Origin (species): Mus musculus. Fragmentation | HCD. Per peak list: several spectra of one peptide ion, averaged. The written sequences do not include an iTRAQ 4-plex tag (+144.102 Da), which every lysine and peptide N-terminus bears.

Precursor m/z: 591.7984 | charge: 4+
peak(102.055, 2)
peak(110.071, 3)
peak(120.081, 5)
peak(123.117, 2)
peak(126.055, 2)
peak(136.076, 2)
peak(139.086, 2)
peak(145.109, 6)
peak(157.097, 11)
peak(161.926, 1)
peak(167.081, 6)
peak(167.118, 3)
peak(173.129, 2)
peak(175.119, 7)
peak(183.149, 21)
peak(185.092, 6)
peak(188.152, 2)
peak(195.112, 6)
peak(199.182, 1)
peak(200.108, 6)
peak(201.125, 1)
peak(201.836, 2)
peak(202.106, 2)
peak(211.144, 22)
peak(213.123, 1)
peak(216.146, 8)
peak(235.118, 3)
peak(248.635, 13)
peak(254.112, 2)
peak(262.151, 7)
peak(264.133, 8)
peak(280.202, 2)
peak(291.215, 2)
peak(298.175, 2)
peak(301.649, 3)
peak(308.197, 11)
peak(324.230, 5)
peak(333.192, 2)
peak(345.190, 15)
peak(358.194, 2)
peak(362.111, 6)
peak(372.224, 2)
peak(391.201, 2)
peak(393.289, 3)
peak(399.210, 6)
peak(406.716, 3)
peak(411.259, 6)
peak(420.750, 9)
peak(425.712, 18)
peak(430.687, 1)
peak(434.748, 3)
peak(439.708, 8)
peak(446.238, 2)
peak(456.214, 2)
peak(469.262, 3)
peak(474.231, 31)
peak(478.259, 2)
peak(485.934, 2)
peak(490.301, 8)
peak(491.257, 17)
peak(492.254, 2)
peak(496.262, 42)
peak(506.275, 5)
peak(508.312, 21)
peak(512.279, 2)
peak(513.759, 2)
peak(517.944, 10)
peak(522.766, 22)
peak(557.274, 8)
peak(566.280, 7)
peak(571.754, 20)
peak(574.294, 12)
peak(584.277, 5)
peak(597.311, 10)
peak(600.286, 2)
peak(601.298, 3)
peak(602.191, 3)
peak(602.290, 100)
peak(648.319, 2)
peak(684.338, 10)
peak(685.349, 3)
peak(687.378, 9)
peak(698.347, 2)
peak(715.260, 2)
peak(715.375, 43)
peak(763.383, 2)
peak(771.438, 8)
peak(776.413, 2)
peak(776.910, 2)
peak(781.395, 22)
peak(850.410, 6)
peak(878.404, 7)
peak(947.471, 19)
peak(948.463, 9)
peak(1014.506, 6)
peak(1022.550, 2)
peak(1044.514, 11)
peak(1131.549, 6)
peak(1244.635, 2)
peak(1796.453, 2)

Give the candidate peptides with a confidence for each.
AEEQLPPLLSPPS[+79.9663]PSTPHSR
Match confidence: 99%

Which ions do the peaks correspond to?
102.055: immonium E, 110.071: immonium H, 145.109: intact tag, 157.097: int SP-CO, 167.081: int SP-H2O, 167.118: int PP-CO, 173.129: int LS-CO, 175.119: y1+, 183.149: int LP-CO, 185.092: int SP, 188.152: a1+, 195.112: int PP, 200.108: y3++, 201.125: int LS, 211.144: int LP, 216.146: b1+, 235.118: int PH, 248.635: y4++, 262.151: y2+, 298.175: int LSP, 308.197: int LPP, 324.230: int PLL, 345.190: b2+, 362.111: int PPS[+79.9663], 391.201: y7++, 399.210: y3+, 411.259: int PLLS, 425.712: y8-H3PO4++, 446.238: a3+, 474.231: b3+, 478.259: y4-H2O+, 496.262: y4+, 508.312: int PPLLS, 522.766: y10-H3PO4++, 566.280: y11-H3PO4++, 571.754: y10++, 574.294: a4+, 584.277: b4-H2O+, 597.311: y5+, 602.290: b4+, 684.338: y6+, 685.349: y6+ isotope, 687.378: a5+, 698.347: b5-NH3+, 715.375: b5+, 763.383: y7-H2O+, 776.413: y15-H3PO4++, 776.910: y15-H3PO4++ isotope, 781.395: y7+, 850.410: y8-H3PO4+, 947.471: y9-H3PO4+, 948.463: y9-H3PO4+ isotope, 1044.514: y10-H3PO4+, 1131.549: y11-H3PO4+, 1244.635: y12-H3PO4+

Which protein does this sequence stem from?
Myosin phosphatase Rho-interacting protein (Mprip, P97434), residues 280 to 299.

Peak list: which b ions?
b1, b2, b3, b4 and b5.

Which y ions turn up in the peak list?
y1, y2, y3, y4, y5, y6, y7 and y10.